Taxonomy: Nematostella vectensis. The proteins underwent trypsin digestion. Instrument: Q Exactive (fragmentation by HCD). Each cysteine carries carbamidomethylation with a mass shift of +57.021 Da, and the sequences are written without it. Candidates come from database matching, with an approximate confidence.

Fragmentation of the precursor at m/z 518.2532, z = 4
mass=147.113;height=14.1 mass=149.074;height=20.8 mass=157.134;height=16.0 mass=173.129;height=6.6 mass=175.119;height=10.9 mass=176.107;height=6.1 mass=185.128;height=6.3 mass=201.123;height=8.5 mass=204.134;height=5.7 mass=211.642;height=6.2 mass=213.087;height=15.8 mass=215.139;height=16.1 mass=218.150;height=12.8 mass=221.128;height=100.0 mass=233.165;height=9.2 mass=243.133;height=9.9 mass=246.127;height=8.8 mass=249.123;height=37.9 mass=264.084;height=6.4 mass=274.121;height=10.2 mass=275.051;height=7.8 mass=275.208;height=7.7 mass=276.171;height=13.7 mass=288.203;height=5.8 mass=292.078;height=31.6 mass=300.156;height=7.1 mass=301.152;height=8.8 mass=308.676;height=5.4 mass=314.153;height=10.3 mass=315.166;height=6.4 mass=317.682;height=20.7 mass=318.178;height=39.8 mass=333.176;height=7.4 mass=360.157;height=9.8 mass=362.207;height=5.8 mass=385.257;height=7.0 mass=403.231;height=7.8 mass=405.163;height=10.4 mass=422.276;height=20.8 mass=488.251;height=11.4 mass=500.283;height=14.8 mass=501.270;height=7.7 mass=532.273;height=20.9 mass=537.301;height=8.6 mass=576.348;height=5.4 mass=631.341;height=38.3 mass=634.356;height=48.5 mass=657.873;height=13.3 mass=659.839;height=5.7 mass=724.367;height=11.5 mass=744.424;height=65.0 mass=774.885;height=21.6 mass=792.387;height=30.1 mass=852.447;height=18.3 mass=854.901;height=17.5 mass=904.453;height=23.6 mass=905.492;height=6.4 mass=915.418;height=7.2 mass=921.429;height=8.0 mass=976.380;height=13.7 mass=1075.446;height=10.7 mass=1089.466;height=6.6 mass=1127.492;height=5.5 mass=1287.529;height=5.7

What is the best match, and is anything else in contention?
TFICTENERDAVPDFKK
ID confidence: confident
Could also be: -

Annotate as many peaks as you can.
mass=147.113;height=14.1 [y1] mass=149.074;height=20.8 [?] mass=157.134;height=16.0 [?] mass=173.129;height=6.6 [?] mass=175.119;height=10.9 [?] mass=176.107;height=6.1 [?] mass=185.128;height=6.3 [?] mass=201.123;height=8.5 [?] mass=204.134;height=5.7 [?] mass=211.642;height=6.2 [y3^2] mass=213.087;height=15.8 [?] mass=215.139;height=16.1 [?] mass=218.150;height=12.8 [?] mass=221.128;height=100.0 [a2] mass=233.165;height=9.2 [?] mass=243.133;height=9.9 [?] mass=246.127;height=8.8 [?] mass=249.123;height=37.9 [b2] mass=264.084;height=6.4 [?] mass=274.121;height=10.2 [?] mass=275.051;height=7.8 [?] mass=275.208;height=7.7 [y2] mass=276.171;height=13.7 [?] mass=288.203;height=5.8 [?] mass=292.078;height=31.6 [?] mass=300.156;height=7.1 [?] mass=301.152;height=8.8 [?] mass=308.676;height=5.4 [y5-H2O^2] mass=314.153;height=10.3 [?] mass=315.166;height=6.4 [?] mass=317.682;height=20.7 [y5^2] mass=318.178;height=39.8 [?] mass=333.176;height=7.4 [?] mass=360.157;height=9.8 [internal-PDF] mass=362.207;height=5.8 [b3] mass=385.257;height=7.0 [?] mass=403.231;height=7.8 [?] mass=405.163;height=10.4 [?] mass=422.276;height=20.8 [y3] mass=488.251;height=11.4 [internal-PDFK] mass=500.283;height=14.8 [?] mass=501.270;height=7.7 [?] mass=532.273;height=20.9 [?] mass=537.301;height=8.6 [y4] mass=576.348;height=5.4 [?] mass=631.341;height=38.3 [?] mass=634.356;height=48.5 [y5] mass=657.873;height=13.3 [?] mass=659.839;height=5.7 [y11^2] mass=724.367;height=11.5 [y12^2] mass=744.424;height=65.0 [?] mass=774.885;height=21.6 [y13^2] mass=792.387;height=30.1 [?] mass=852.447;height=18.3 [?] mass=854.901;height=17.5 [y14^2] mass=904.453;height=23.6 [?] mass=905.492;height=6.4 [?] mass=915.418;height=7.2 [?] mass=921.429;height=8.0 [?] mass=976.380;height=13.7 [?] mass=1075.446;height=10.7 [?] mass=1089.466;height=6.6 [?] mass=1127.492;height=5.5 [?] mass=1287.529;height=5.7 [?]

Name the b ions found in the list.
b2 and b3.

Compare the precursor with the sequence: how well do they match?
The theoretical m/z is 518.2545, which gives an error of -2.5 ppm.

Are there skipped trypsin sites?
The sequence shows 2: after R9 and K16.

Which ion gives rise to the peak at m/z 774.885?
The identity of the m/z 774.885 peak is y13^2: the last 13 residues (TENERDAVPDFKK), charge 2+.